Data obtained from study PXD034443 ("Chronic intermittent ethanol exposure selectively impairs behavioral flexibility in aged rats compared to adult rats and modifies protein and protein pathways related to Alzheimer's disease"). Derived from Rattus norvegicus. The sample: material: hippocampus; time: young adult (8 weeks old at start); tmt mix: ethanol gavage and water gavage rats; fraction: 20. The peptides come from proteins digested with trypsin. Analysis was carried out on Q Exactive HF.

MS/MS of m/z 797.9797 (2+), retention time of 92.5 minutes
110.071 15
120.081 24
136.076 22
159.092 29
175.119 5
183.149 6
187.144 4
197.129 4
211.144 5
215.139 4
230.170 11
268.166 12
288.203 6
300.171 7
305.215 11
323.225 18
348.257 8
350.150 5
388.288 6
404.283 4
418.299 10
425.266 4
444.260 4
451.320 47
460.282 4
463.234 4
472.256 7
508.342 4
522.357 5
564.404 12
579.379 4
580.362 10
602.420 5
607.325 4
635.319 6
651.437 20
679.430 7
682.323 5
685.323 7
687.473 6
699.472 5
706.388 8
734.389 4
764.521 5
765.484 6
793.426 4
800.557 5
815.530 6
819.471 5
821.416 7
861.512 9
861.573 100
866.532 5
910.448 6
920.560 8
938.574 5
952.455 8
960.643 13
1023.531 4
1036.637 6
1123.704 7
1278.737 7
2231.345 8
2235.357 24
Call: ATLWYVPLSLK[+304.2071]
Match probability: 0.99
Mods: a TMTpro tag on K11
Chemical formula: C72[13C]7H124N14[15N]2O18
Theoretical neutral mass: 1593.9455 Da
Bond coverage: 7 of 10
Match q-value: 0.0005
Species: Rattus norvegicus
Neutral mass: 1593.945 Da
Residues the ladder does not order: A1-W4
Fragment ions: {"y1": 451.320, "y2": 564.404, "y3": 651.437, "y4": 764.521, "y5": 861.573, "y6": 960.643, "y7": 1123.704, "b4": 472.256, "b5": 635.319, "b6": 734.389, "b3-H2O": 268.166, "a4": 444.260, "a5": 607.325, "a6": 706.388, "int PL-CO": 183.149, "int TL-CO": 187.144, "int VP": 197.129, "int PL": 211.144, "int TL": 215.139, "int LW": 300.171, "int WY": 350.150, "int LWY": 463.234, "imm(Y)": 136.076, "imm(W)": 159.092, "whole tag": 305.215}